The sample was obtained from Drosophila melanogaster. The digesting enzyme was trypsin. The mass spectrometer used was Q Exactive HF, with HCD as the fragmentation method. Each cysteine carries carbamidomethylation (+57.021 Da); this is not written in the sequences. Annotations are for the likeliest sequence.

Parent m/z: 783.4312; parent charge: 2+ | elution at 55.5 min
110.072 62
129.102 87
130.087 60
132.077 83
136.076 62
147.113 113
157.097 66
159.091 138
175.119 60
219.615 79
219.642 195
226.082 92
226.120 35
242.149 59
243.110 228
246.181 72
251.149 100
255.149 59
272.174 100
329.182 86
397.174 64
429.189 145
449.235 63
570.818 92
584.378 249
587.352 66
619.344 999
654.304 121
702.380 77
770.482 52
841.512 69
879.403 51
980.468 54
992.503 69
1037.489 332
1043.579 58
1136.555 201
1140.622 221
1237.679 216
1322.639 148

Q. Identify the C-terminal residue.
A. K (lysine).

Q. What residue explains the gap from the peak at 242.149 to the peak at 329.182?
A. With a residue mass of 87.032, serine (S) matches the gap of 87.033.

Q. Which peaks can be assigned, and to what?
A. 147.113: y1+ +K, 246.181: y2+ +V, 584.378: y5+ +PQI, 770.482: y7+ +SV, 841.512: y8+ +A, 1043.579: y10+ +SD, 1140.622: y11+ +P, 570.818: y11++, 1237.679: y12+ +P, 619.344: y12++, 242.149: b3+ +AGL, 329.182: b4+ +S, 129.102: y1-H2O+, 130.087: y1-NH3+, 226.120: internal-PQ, 397.174: internal-PPSD

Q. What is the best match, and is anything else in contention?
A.
* AGLSPPSDASVPQIVK	very high, 99%

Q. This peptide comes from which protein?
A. Bent, isoform F (bt, D1YSG0), residues 2881 to 2896.